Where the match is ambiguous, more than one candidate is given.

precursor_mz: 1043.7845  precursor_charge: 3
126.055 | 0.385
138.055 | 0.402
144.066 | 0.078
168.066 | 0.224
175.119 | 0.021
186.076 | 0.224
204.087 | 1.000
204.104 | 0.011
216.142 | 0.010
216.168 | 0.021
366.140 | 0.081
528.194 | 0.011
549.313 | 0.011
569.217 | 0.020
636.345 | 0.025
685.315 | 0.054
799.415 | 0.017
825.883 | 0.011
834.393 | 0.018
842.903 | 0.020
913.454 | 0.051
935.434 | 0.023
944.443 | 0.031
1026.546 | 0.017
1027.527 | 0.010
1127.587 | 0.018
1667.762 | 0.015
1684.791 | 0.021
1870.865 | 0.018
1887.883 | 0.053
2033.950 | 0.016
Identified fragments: y1 (175.119), y4 (549.313), y5 (636.345), y6 (799.415), y7 (913.454), y8 (1026.546), y9 (1127.587), HexNAc fragment oxonium (138.055), HexNAc fragment oxonium (144.066), HexNAc-2H2O oxonium (168.066), HexNAc-H2O oxonium (186.076), HexNAc oxonium (204.087), HexHexNAc oxonium (366.140), Hex2HexNAc oxonium (528.194), Y0 2+ (842.903), Y1 2+ (944.443), Y0 (1684.791), Y1 (1887.883), Y1+Fuc (2033.950)
Best hit: QADNETINYSNFLR plus an N-glycan of composition HexNAc4Hex3Fuc1 (+1444.534 Da), site not determined (very likely, 90%)
Observed mass: 3128.332 Da

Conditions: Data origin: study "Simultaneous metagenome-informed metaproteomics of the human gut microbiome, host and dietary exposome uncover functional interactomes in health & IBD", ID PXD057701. Species listed for the study: Homo sapiens and Mus musculus. Proteins were proteolysed with trypsin. Fragmented using HCD.